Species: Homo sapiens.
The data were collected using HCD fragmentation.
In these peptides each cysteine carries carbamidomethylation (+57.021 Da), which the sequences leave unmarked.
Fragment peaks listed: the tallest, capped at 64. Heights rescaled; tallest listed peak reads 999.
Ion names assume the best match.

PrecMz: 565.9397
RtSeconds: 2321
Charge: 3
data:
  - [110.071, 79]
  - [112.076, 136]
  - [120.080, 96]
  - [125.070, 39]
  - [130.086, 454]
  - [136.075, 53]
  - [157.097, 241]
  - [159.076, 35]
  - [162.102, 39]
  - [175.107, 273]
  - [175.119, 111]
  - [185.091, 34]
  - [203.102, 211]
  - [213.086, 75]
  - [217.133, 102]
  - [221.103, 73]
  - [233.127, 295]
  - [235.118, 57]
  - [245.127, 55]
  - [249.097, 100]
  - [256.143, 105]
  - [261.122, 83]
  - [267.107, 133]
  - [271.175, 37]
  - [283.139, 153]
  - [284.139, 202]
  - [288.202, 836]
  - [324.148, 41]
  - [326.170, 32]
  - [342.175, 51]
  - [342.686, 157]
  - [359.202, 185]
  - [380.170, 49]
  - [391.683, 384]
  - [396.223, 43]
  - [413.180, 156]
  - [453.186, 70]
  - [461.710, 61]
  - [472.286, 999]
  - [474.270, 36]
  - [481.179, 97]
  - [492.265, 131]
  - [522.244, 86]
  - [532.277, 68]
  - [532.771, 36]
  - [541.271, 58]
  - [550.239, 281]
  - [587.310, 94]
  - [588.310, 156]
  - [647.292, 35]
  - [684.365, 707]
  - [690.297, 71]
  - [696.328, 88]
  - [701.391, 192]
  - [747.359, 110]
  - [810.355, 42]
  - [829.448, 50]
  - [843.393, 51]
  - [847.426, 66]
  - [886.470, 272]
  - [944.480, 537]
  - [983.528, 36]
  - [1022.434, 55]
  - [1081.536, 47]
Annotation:
m/z 175.119: y1 +R
m/z 359.202: y3 +PS
m/z 472.286: y4 +L
m/z 587.310: y5 +D
m/z 684.365: y6 +P
m/z 342.686: y6^2+
m/z 847.426: y7 +Y
m/z 944.480: y8 +P
m/z 1081.536: y9 +H
m/z 541.271: y9^2+
m/z 747.359: y12^2+ +PWE
m/z 203.102: b2 +TT
m/z 342.175: y3-NH3
m/z 185.091: b2-H2O
m/z 175.107: a2
m/z 213.086: int(PD)
m/z 233.127: int(PY-CO)
m/z 235.118: int(HP)
m/z 249.097: int(EH-H2O)
m/z 256.143: int(PW-CO)
m/z 261.122: int(PY)
m/z 267.107: int(EH)
m/z 284.139: int(PW)
m/z 326.170: int(PDL)
m/z 413.180: int(PWE)
m/z 453.186: int(WEH)
m/z 550.239: int(PWEH)
m/z 647.292: int(PWEHP)
m/z 810.355: int(PWEHPY)
m/z 110.071: immonium H
m/z 136.075: immonium Y
Possible peptides:
* TTPWEHPYPDLPSR	secure, 99%
Chemical formula: C78H110N20O23
Precursor error: -4.7 ppm
Backbone bonds with an ion: 9 of 13
Observed mass: 1694.797 Da
Order taken from the database: P3-E5, P12-S13